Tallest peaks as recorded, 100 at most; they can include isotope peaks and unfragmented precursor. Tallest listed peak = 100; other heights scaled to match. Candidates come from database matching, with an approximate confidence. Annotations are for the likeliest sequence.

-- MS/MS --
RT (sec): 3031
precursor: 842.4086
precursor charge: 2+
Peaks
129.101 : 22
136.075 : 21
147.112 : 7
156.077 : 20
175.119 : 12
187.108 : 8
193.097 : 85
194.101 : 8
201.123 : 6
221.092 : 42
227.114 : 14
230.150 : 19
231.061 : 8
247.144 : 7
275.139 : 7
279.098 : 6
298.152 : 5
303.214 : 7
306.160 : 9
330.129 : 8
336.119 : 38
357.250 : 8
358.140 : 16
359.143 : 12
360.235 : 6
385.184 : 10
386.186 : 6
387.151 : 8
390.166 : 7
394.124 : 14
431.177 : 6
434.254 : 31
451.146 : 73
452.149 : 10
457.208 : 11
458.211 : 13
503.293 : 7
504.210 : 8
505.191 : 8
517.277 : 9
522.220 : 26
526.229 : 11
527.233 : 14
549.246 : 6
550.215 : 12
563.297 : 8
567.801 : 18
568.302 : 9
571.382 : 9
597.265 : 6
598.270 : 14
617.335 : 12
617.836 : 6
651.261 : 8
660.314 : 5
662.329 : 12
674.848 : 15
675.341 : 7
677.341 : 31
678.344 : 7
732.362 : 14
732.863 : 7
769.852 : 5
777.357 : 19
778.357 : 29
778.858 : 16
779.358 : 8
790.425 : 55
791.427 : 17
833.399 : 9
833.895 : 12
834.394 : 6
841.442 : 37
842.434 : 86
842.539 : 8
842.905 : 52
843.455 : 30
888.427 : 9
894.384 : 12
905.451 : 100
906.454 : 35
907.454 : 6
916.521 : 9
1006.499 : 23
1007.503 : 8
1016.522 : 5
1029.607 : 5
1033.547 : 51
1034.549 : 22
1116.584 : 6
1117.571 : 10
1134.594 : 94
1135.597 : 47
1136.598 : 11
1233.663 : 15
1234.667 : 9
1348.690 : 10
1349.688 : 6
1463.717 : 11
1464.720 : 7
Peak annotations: 905.451 -> y7; 1134.594 -> y9; 193.097 -> a2; 451.146 -> b4; 790.425 -> y6; 1033.547 -> y8; 1135.597 -> y9 isotope; 221.092 -> b2; 336.119 -> b3; 906.454 -> y7 isotope; 434.254 -> y3; 677.341 -> y5; 522.220 -> a5; 1034.549 -> y8 isotope; 129.101 -> y1-H2O; 136.075 -> imm Y; 230.150 -> internal-TK; 567.801 -> y9++; 791.427 -> y6 isotope; 674.848 -> y11++; 1233.663 -> y10; 394.124 -> internal-YDD; 732.362 -> y12++; 894.384 -> b8; 550.215 -> b5; 617.335 -> y10++; 833.895 -> precursor-NH3++; 1136.598 -> y9 2nd isotope; 1463.717 -> y12; 452.149 -> b4 isotope; 1348.690 -> y11; 1117.571 -> y9-NH3; 888.427 -> y7-NH3; 833.399 -> precursor-H2O++; 517.277 -> y8++; 1234.667 -> y10 isotope; 568.302 -> y9++ isotope; 651.261 -> b6; 330.129 -> internal-DDV; 194.101 -> a2 isotope; 231.061 -> internal-DD; 563.297 -> y4; 1464.720 -> y12 isotope; 678.344 -> y5 isotope; 732.863 -> y12++ isotope; 303.214 -> y2; 147.112 -> y1; 834.394 -> precursor-NH3++ isotope; 431.177 -> internal-DDVT; 907.454 -> y7 2nd isotope; 1349.688 -> y11 isotope; 279.098 -> internal-YD; 617.836 -> y10++ isotope; 201.123 -> internal-VT; 1116.584 -> y9-H2O; 1016.522 -> y8-NH3; 660.314 -> y5-NH3
Likeliest peptide: GYDDVTKDINEMRK
Est. probability: 99%
Modifications: none
Elemental formula: C70H114N20O26S
Monoisotopic mass: 1682.7934 Da
Mass error: +5.5 ppm
Matched intensity: 65%
Protein's organism: Homo sapiens
Order not fixed by the main ion series: G1-Y2

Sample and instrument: The sample was taken from Homo sapiens. The sample: clinical group: histologically normal; time: fetal; material: liver; extract: basic reversed-phase peptide fractionation; method: basic reversed-phase fractionation, LTQ Orbitrap Elite; fraction: 17. Digested with trypsin. Fragmentation by HCD.